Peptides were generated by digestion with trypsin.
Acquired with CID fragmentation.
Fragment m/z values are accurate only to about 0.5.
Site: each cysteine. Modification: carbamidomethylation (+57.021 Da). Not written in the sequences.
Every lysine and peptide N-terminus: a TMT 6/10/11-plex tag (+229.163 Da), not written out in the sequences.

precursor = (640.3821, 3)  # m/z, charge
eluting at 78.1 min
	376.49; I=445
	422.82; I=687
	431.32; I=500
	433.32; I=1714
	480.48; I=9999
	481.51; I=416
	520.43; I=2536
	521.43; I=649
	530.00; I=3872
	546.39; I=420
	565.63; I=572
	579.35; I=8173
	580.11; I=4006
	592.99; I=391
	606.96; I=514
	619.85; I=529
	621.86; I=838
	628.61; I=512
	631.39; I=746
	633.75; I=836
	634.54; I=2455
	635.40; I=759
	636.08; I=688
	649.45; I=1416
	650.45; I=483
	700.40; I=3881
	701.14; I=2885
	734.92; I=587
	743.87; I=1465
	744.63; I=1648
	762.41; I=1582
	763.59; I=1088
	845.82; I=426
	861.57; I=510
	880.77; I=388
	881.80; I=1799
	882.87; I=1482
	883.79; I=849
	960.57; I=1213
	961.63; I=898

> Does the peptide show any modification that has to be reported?
No modification to report.

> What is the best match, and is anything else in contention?
KQEDVVLESGK (0.99)

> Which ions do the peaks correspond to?
376.49: y1+ +K
433.32: y2+ +G
520.43: y3+ +S
649.45: y4+ +E
762.41: y5+ +L
861.57: y6+ +V
431.32: y6++
960.57: y7+ +V
480.48: b4++
530.00: b5++ +V
579.35: b6++ +V
636.08: b7++ +L
700.40: b8++ +E
743.87: b9++ +S
631.39: y4-H2O+
634.54: parent-H2O+++
521.43: y3+ isotope
650.45: y4+ isotope
961.63: y7+ isotope

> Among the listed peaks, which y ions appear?
y1, y2, y3, y4, y5, y6 and y7.

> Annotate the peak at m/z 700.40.
mz=700.40; ion=b8++; description=the first 8 residues (KQEDVVLE), charge 2+

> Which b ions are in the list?
b4, b5, b6, b7, b8 and b9.